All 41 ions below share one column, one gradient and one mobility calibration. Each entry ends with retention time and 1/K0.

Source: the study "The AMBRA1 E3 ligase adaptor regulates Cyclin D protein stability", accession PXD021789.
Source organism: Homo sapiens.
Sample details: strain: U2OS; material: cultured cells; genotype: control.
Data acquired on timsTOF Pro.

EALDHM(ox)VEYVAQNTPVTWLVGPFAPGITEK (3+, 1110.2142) RT 35.1 min; 1/K0 = 1.100
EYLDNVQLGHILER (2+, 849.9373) RT 23.4 min; 1/K0 = 1.159
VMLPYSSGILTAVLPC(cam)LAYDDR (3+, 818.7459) RT 38.7 min; 1/K0 = 0.974
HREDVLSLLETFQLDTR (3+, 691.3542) RT 32.7 min; 1/K0 = 0.874
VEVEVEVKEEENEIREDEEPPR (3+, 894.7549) RT 19.5 min; 1/K0 = 1.086
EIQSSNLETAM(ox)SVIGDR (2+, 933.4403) RT 19.0 min; 1/K0 = 1.136
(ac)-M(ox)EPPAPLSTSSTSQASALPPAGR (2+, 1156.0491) RT 24.5 min; 1/K0 = 1.260
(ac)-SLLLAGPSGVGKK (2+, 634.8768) RT 22.8 min; 1/K0 = 0.945
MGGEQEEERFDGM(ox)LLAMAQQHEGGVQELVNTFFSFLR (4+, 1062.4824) RT 46.9 min; 1/K0 = 1.036
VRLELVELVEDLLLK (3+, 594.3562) RT 45.3 min; 1/K0 = 0.901
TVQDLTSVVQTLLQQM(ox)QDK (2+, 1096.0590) RT 35.4 min; 1/K0 = 1.242
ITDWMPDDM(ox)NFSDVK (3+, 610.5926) RT 8.6 min; 1/K0 = 0.860
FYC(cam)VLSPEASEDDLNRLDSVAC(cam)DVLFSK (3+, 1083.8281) RT 35.9 min; 1/K0 = 1.087
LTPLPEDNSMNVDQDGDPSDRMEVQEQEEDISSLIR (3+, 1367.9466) RT 28.0 min; 1/K0 = 1.253
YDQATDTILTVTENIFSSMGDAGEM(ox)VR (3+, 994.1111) RT 42.2 min; 1/K0 = 1.020
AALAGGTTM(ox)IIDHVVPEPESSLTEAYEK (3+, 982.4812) RT 25.9 min; 1/K0 = 1.124
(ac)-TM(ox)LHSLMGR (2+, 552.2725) RT 15.9 min; 1/K0 = 0.890
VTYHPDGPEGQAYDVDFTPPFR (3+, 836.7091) RT 23.8 min; 1/K0 = 0.967
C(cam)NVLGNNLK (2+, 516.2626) RT 10.8 min; 1/K0 = 0.863
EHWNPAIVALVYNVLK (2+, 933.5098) RT 37.9 min; 1/K0 = 1.143
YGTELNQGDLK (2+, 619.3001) RT 11.6 min; 1/K0 = 0.935
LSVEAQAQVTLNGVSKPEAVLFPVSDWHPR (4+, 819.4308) RT 29.9 min; 1/K0 = 1.078
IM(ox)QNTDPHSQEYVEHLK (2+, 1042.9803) RT 10.8 min; 1/K0 = 1.193
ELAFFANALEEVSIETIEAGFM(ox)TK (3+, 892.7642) RT 45.0 min; 1/K0 = 1.128
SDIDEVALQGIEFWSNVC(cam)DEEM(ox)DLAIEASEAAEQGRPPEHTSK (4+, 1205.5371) RT 40.7 min; 1/K0 = 1.043
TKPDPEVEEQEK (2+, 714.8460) RT 3.8 min; 1/K0 = 0.974
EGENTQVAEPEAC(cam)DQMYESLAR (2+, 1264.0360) RT 19.8 min; 1/K0 = 1.266
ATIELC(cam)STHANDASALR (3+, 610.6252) RT 14.7 min; 1/K0 = 0.860
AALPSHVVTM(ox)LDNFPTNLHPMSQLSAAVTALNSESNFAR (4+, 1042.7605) RT 34.1 min; 1/K0 = 1.198
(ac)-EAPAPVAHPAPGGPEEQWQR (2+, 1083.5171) RT 18.5 min; 1/K0 = 1.242
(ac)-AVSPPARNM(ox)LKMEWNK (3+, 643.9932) RT 24.2 min; 1/K0 = 0.930
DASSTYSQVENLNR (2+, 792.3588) RT 14.3 min; 1/K0 = 1.036
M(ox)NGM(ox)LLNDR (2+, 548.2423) RT 6.9 min; 1/K0 = 0.876
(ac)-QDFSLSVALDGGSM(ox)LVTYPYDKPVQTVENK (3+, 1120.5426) RT 46.9 min; 1/K0 = 1.152
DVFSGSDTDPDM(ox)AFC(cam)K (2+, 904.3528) RT 18.5 min; 1/K0 = 1.092
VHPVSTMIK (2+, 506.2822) RT 8.5 min; 1/K0 = 0.882
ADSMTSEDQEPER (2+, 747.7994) RT 7.7 min; 1/K0 = 1.012
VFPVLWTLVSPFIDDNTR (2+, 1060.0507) RT 43.9 min; 1/K0 = 1.216
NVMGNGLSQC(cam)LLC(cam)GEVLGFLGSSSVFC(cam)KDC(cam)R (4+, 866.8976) RT 29.0 min; 1/K0 = 1.035
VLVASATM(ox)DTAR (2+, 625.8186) RT 9.6 min; 1/K0 = 0.956
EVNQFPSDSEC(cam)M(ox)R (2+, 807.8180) RT 9.6 min; 1/K0 = 1.031